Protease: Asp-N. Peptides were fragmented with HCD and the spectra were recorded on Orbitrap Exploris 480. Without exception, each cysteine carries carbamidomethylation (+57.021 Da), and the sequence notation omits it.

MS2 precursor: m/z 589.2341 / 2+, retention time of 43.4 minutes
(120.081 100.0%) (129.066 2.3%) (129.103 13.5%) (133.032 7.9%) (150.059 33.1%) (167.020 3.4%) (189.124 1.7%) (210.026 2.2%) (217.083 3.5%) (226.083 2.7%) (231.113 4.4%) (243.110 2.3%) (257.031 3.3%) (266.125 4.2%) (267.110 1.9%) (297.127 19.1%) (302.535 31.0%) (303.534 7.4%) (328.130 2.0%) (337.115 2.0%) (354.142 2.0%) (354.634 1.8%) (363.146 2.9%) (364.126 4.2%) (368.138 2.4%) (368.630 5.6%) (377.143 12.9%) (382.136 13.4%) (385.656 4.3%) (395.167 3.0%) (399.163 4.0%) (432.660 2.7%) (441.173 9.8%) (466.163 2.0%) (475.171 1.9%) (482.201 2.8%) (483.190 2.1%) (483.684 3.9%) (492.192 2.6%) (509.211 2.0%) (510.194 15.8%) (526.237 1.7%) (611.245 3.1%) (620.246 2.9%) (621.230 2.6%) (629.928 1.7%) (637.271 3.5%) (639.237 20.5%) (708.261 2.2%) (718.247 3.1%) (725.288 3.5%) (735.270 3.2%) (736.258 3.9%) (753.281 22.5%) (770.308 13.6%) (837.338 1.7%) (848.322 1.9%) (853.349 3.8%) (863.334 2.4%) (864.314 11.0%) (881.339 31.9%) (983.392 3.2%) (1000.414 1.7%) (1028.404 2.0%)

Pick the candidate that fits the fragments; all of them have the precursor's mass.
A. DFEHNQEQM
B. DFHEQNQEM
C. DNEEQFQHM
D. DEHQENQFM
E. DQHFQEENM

It's D: DEHQENQFM. Matched b and y fragment ions: 2 for A, 2 for B, 2 for C, 10 for D and 2 for E.

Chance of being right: 0.99
Fragment ions:
150.059 → y1
297.127 → y2
382.136 → b3
510.194 → b4
639.237 → b5
753.281 → b6
377.143 → b6 2+
881.339 → b7
441.173 → b7 2+
1028.404 → b8
364.126 → b3-H2O
621.230 → b5-H2O
735.270 → b6-H2O
736.258 → b6-NH3
368.138 → b6-H2O 2+
368.630 → b6-NH3 2+
863.334 → b7-H2O
864.314 → b7-NH3
432.660 → b7-NH3 2+
217.083 → a2
354.142 → a3
482.201 → a4
611.245 → a5
725.288 → a6
853.349 → a7
1000.414 → a8
243.110 → internal NQ
266.125 → internal HQ
267.110 → internal EH
395.167 → internal EHQ
509.211 → internal HQEN
120.081 → immonium F